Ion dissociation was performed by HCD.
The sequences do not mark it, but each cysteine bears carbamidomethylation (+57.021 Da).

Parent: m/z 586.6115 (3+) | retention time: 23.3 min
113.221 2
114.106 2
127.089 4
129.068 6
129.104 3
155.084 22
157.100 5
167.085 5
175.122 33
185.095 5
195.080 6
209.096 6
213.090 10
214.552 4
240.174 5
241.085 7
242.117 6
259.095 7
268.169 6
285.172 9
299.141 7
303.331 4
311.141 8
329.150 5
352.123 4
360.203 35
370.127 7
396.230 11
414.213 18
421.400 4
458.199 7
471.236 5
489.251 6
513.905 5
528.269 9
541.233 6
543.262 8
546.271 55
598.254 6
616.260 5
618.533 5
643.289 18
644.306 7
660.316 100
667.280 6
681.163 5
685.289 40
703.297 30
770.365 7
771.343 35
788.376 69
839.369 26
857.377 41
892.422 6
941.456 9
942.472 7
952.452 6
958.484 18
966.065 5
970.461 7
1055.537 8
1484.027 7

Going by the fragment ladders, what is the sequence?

At charge 3+, a precursor m/z of 586.6115 gives a neutral mass of 1756.813 Da.

y series, C-terminal residue first, counted from water plus a proton (19.018):
y1 175.122: +156.104 = R
y3 360.203: +185.081 = a mass that would fit A + N, or G + Q
y4 489.251: +129.048 = E
y5 546.271: +57.020 = G
y6 660.316: +114.045 = N
y7 788.376: +128.060 = Q
y9 958.484: +170.108 = a mass that would fit A + V, or G + L/I
y10 1055.537: +97.053 = P
From: last y ion; to: whole peptide (MH+); difference: 702.28 = a gap that this step does not resolve

From the N-terminus, the b series, with one proton (1.007) as its origin:
b2 185.095: +184.088 = a mass that would fit P + S
b3 242.117: +57.022 = G
b4 329.150: +87.033 = S
b5 458.199: +129.049 = E
b7 616.260: +158.061 = a mass that would fit A + S, or G + T
b8 703.297: +87.037 = S
b10 857.377: +154.080 = a mass that would fit G + P
b11 970.461: +113.084 = L/I

Joining the ladders at b 857.377 and y 958.484: 57.03 = G

These singly charged ions give only part of the sequence: [gap 184.088]GSE[gap 158.061]SPGLQNGE[gap 185.081]R. L is written for L/I.

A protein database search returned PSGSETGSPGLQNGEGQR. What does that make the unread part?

184.088 Da is PS, whose residues add up to 184.085.
158.061 Da is TG, whose residues add up to 158.069.
185.081 Da is GQ, whose residues add up to 185.080.
Total: 1756.798 Da calculated, 1756.813 Da from the precursor.

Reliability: 0.99
Matched peaks:
int(PG-CO): 127.089
int(PG): 155.084
a2: 157.100
b2-H2O: 167.085
y1: 175.122
b2: 185.095
b3: 242.117
int(PGL): 268.169
y2-H2O: 285.172
int(GSPG): 299.141
b4-H2O: 311.141
b4: 329.150
y3: 360.203
int(PGLQ): 396.230
b5: 458.199
y4-H2O: 471.236
y4: 489.251
y10 2+: 528.269
b6-H2O: 541.233
y5: 546.271
b7-H2O: 598.254
b7: 616.260
y6-NH3: 643.289
y6: 660.316
b8-H2O: 685.289
b8: 703.297
y7-H2O: 770.365
y7-NH3: 771.343
y7: 788.376
b10-H2O: 839.369
b10: 857.377
y9-NH3: 941.456
a11: 942.472
b11-H2O: 952.452
y9: 958.484
b11: 970.461
y10: 1055.537